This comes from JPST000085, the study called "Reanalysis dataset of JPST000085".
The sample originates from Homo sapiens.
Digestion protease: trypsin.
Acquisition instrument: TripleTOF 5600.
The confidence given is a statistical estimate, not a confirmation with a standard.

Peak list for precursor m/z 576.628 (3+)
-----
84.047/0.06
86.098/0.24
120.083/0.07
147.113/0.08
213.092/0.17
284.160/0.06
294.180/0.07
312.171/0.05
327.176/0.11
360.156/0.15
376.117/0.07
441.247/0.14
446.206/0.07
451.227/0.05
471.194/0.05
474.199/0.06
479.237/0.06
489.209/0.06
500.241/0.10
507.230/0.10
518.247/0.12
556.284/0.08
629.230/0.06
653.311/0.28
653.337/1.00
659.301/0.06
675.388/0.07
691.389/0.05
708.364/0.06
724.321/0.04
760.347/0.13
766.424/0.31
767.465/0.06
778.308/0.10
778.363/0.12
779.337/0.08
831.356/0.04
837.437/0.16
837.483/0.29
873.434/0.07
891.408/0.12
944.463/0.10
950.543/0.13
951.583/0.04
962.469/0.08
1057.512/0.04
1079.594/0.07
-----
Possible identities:
1. TSITDMELALPDFFK (very strong)
Formula: C79H122N16O25S
Bond coverage: 10 of 14
Protein match: Cartilage-associated protein (CRTAP, O75718)
Position in protein: 224-238
Taxon: Homo sapiens
Peak annotations: 147.113 y1 | 294.180 y2 | 441.247 y3 | 556.284 y4 | 653.337 y5 | 766.424 y6 | 837.437 y7 | 950.543 y8 | 1079.594 y9 | 518.247 b5 | 891.408 b8 | 284.160 b3-H2O | 500.241 b5-H2O | 1057.512 b10-H2O | 360.156 internal PDF | 376.117 internal DME | 507.230 internal PDFF | 86.098 imm L/I | 120.083 imm F